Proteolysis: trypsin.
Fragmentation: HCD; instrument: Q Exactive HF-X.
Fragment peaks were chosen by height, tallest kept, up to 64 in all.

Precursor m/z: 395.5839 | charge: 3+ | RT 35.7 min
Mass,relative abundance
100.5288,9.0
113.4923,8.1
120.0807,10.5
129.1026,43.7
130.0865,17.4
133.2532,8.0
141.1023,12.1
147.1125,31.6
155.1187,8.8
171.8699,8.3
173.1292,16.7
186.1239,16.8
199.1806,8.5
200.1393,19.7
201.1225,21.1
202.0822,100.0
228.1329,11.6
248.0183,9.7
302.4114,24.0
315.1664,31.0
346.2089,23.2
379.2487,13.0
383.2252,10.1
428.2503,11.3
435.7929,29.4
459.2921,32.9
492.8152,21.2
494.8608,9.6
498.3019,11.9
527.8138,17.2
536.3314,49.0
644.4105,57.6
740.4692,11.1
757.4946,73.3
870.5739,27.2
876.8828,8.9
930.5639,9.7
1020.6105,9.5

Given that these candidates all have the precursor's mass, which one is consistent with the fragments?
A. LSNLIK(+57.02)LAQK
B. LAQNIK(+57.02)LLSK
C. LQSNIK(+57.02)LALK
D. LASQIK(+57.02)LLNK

Best fit: A

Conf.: 90%
What each peak is:
y1-H2O: 129.1026
y1-NH3: 130.0865
y1: 147.1125
a2: 173.1292
internal-NL-CO: 200.1393
b2: 201.1225
internal-SN: 202.0822
internal-NL: 228.1329
b3: 315.1664
y3: 346.2089
y6++: 379.2487
b4: 428.2503
y7++: 435.7929
y4: 459.2921
y8++: 492.8152
internal-K(+57.02)LAQ: 498.3019
y9-NH3++: 527.8138
y9++: 536.3314
y5: 644.4105
y6-NH3: 740.4692
y6: 757.4946
y7: 870.5739
b9-H2O: 1020.6105